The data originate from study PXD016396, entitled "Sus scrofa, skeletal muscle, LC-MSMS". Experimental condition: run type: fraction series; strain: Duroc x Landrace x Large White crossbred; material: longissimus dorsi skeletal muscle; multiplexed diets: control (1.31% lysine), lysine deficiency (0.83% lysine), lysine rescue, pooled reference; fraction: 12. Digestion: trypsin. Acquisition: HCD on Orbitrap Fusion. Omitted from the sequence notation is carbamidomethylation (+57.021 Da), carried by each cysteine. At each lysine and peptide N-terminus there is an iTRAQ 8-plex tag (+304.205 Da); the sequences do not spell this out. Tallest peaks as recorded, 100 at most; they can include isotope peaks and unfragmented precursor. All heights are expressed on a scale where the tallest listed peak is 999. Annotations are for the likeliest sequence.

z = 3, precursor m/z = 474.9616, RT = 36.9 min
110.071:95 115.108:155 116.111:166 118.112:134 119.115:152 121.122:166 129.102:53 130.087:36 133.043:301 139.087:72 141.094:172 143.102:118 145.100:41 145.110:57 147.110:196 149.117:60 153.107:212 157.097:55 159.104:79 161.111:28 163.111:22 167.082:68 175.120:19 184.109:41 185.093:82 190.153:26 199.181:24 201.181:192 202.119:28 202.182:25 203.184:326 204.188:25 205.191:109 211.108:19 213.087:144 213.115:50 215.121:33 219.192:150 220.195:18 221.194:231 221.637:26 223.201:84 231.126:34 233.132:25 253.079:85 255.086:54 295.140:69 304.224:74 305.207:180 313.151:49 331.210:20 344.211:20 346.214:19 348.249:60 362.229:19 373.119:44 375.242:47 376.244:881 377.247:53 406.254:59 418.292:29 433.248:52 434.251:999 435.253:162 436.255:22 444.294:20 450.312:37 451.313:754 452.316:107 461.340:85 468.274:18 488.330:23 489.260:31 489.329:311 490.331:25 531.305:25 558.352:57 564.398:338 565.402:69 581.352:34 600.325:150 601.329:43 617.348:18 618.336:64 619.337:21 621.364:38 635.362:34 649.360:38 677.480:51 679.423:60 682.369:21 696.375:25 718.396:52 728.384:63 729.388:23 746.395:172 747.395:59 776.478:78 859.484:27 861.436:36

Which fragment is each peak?
451.31 y1 | 564.40 y2 | 677.48 y3 | 434.25 b1 | 531.31 b2 | 618.34 b3 | 746.40 b4 | 859.48 b5 | 600.33 b3-18 | 728.38 b4-18 | 406.25 a1 | 718.40 a4 | 295.14 int PSQ-18 | 313.15 int PSQ | 115.11 reporter | 116.11 reporter | 118.11 reporter | 119.12 reporter | 121.12 reporter | 435.25 b1+i | 436.26 b1+2i | 452.32 y1+i | 565.40 y2+i | 601.33 b3-18+i | 619.34 b3+i | 729.39 b4-18+i | 747.40 b4+i

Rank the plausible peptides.
EPSQLLK - 98%